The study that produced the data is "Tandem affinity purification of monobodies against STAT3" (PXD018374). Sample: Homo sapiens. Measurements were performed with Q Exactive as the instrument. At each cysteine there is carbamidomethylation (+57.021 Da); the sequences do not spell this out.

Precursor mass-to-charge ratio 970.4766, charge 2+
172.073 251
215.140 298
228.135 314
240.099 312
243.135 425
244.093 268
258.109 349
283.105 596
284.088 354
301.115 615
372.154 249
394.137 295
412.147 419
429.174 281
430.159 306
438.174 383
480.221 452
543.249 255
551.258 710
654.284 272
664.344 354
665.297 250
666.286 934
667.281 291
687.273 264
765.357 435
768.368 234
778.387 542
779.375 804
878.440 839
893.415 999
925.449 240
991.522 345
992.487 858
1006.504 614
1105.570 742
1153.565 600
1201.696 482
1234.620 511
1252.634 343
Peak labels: none made
Best hit: unidentified
Neutral mass: 1938.939 Da